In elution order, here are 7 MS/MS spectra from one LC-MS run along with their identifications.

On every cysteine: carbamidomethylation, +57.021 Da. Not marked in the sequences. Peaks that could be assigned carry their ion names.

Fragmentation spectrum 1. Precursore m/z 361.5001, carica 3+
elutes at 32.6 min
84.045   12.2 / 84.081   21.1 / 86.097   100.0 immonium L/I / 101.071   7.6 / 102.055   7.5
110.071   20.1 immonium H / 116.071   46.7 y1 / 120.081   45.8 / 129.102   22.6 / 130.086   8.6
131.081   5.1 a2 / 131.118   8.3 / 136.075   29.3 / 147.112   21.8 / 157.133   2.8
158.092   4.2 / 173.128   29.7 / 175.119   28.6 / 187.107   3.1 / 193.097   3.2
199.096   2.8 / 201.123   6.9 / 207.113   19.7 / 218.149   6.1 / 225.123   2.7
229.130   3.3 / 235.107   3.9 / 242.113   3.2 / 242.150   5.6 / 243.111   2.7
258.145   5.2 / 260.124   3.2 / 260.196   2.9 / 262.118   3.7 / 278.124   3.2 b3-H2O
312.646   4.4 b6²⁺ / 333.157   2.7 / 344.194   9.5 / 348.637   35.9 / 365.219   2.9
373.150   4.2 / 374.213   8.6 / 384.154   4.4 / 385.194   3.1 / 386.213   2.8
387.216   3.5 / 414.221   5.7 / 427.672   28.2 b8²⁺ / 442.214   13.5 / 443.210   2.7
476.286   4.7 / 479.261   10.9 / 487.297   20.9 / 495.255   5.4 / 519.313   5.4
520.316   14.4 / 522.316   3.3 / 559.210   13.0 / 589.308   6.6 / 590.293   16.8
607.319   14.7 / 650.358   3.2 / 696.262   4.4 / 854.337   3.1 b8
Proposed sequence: SAHGDRDDLP [fairly high]

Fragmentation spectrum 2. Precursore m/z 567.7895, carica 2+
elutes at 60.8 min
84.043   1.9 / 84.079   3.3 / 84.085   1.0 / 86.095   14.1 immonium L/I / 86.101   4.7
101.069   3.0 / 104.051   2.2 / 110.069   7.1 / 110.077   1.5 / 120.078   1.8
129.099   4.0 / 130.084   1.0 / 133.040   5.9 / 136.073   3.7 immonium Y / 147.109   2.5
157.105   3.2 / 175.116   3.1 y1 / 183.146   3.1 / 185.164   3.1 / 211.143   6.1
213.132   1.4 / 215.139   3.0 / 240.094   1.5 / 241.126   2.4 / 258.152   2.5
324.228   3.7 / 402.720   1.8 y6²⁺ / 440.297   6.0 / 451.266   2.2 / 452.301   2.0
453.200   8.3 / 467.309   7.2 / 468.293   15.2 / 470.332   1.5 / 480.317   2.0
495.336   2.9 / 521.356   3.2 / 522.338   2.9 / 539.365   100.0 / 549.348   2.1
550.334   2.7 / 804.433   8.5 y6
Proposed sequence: LGCPLQQYR [fairly high]

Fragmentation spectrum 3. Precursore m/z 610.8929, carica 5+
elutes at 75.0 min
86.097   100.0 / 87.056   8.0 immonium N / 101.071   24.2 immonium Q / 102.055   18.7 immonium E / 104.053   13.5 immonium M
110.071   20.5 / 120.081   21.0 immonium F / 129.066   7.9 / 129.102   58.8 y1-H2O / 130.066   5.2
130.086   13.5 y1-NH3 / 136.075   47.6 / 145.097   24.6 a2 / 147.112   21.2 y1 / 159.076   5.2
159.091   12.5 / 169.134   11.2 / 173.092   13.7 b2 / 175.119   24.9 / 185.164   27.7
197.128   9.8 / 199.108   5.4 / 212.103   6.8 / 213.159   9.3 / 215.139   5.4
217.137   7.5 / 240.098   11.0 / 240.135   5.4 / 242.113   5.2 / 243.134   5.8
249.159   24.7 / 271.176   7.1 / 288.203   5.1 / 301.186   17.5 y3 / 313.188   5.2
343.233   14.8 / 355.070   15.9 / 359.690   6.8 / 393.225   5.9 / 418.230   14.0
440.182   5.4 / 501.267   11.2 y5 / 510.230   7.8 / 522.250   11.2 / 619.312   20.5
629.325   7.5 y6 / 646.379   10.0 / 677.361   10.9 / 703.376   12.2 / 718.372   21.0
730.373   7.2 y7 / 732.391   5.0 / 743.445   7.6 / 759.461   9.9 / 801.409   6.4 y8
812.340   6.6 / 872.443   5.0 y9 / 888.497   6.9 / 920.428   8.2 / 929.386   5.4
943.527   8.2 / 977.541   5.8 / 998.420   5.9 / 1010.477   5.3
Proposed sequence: TADSDRDVFNEKPSKEEVMAATQAEGPK [fairly high]

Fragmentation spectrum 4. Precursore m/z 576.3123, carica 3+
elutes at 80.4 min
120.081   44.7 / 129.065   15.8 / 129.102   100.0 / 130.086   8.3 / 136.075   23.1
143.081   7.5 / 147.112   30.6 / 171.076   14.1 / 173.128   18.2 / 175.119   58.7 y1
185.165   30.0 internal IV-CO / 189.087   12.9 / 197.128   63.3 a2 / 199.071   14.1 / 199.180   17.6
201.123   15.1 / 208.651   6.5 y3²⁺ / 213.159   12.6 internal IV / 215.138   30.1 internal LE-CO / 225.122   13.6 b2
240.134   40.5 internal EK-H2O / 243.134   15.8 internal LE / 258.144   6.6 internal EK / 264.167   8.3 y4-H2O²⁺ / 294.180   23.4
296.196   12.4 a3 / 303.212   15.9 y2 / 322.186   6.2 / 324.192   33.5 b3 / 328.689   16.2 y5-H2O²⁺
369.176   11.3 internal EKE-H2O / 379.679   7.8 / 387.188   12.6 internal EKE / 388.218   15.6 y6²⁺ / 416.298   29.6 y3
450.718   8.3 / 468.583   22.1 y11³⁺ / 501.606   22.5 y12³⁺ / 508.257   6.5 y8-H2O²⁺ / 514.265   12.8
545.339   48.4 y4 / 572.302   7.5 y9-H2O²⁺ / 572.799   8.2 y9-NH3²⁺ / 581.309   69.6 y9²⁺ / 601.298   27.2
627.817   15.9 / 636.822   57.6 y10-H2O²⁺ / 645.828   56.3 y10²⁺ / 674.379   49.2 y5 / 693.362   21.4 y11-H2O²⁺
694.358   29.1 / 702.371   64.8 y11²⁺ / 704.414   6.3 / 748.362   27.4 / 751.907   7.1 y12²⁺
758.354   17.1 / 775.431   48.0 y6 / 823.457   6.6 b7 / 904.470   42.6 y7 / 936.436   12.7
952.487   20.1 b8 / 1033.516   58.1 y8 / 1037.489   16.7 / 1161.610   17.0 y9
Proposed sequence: (pyro)-QIVLEKEETEELKR [high]

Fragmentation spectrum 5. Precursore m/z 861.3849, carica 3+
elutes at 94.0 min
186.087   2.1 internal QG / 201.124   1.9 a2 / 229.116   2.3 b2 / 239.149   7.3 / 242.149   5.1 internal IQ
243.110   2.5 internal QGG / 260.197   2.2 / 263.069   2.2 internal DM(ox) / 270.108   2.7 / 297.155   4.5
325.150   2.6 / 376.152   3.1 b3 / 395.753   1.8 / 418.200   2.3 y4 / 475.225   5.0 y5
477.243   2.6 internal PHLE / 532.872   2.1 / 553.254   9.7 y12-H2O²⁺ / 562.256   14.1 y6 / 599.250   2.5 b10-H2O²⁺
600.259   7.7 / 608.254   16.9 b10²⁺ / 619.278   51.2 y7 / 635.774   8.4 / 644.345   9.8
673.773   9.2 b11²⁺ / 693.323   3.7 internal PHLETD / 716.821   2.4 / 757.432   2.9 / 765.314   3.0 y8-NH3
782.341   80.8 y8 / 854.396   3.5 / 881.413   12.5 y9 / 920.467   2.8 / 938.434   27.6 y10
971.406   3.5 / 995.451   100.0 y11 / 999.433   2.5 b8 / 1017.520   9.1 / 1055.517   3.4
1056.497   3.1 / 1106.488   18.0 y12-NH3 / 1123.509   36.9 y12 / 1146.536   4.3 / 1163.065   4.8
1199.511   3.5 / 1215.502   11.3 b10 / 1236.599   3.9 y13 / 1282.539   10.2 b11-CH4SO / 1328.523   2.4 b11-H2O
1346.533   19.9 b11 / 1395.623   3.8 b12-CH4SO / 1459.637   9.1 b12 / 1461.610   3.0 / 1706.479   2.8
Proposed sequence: LDM(ox)M(ox)PHLETDMIQGGVYGSGGGER [high]

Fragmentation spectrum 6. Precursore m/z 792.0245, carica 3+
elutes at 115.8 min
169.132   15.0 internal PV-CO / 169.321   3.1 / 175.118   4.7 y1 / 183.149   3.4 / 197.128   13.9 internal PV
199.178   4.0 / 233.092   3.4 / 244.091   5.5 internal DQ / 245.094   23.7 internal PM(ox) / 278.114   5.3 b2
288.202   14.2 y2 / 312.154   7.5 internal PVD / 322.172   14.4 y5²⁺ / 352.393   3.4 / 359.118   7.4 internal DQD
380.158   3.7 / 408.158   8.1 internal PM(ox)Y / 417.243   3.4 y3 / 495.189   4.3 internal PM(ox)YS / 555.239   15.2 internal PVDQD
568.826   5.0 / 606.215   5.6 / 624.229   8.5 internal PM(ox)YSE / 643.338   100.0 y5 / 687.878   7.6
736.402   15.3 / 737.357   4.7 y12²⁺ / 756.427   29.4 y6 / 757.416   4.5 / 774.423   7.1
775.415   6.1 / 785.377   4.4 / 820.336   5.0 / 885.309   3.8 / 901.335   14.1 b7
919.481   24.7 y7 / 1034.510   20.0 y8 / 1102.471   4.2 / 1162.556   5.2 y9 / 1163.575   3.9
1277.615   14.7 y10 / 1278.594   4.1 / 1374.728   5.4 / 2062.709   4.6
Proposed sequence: YNPM(ox)YSEPVDQDYLPEELR [high]

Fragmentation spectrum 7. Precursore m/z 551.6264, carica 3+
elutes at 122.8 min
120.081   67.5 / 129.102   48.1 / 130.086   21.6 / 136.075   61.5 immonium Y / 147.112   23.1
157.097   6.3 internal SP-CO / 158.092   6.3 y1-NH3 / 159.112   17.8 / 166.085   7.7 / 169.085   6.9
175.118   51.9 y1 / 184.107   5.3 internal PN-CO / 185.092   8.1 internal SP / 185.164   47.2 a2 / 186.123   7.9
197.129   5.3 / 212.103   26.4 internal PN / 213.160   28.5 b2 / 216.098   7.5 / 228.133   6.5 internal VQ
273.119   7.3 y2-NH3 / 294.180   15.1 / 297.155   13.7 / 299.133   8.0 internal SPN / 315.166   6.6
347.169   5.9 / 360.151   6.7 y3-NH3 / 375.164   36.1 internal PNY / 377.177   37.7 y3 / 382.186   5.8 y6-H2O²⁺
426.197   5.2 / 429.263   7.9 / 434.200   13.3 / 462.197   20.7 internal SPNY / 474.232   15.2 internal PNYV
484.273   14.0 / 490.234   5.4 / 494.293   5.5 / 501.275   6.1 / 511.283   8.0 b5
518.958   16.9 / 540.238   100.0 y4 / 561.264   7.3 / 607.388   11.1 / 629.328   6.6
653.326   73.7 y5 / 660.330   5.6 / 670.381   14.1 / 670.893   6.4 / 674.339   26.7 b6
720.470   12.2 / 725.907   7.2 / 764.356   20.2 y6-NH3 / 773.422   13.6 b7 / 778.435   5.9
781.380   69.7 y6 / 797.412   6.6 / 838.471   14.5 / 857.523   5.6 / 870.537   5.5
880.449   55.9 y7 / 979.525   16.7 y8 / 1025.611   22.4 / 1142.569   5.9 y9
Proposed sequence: VLSPNYVVQLYSDR [high]

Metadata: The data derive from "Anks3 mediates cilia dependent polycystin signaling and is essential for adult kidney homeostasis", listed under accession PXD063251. Sample organism: Mus musculus. Recorded for this sample: strain: Pkd1 flox/flox; Pax8rtTA; TetOCre; material: primary kidney cell culture; extract: anti-Anks3 immunoprecipitate, 75 kDa gel band. Cleavage enzyme: trypsin. Which instrument? Q Exactive Plus.